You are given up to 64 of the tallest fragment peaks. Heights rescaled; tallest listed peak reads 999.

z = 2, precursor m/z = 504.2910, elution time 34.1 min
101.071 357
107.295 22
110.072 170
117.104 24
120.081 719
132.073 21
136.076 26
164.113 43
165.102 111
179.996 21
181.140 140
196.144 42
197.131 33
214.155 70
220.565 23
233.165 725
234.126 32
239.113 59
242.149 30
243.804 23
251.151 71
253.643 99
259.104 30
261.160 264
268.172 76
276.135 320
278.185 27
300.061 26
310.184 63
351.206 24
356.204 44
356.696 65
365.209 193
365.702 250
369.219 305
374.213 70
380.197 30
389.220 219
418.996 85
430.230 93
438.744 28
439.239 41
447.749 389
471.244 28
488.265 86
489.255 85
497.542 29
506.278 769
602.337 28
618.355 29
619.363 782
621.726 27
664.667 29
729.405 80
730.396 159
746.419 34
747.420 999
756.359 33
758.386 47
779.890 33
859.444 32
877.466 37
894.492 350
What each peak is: 181.140 [y1], 268.172 [y2], 369.219 [y3], 506.278 [y4], 253.643 [y4 2+], 619.363 [y5], 310.184 [y5 2+], 747.420 [y6], 374.213 [y6 2+], 894.492 [y7], 447.749 [y7 2+], 261.160 [b2], 389.220 [b3], 164.113 [y1-NH3], 351.206 [y3-H2O], 488.265 [y4-H2O], 489.255 [y4-NH3], 602.337 [y5-NH3], 729.405 [y6-H2O], 730.396 [y6-NH3], 365.209 [y6-H2O 2+], 365.702 [y6-NH3 2+], 877.466 [y7-NH3], 438.744 [y7-H2O 2+], 439.239 [y7-NH3 2+], 233.165 [a2], 214.155 [internal-QI-CO], 239.113 [internal-HT], 242.149 [internal-QI], 251.151 [internal-IH], 276.135 [internal-FQ], 101.071 [imm. Q], 110.072 [imm. H], 120.081 [imm. F]
Match: IFQIHTSR[Label:13C(6)]
Confidence: firm
Competing matches: nothing close
Modified residues: a heavy SILAC label on R8
Calculated monoisotopic mass: 1006.5655 Da
Precursor mass error: +1.9 ppm
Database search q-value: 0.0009
Protein: 26S proteasome regulatory subunit 4 (PSMC1, P62191)
Taxon: Homo sapiens

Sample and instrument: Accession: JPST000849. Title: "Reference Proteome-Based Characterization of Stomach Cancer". The origin of the sample is Homo sapiens. Recorded for this sample: strain: SNU-1; material: cells; health: stomach cancer; fraction: fraction 7. For digestion, trypsin was used. The measurements used Q Exactive as the mass spectrometer and HCD for fragmentation.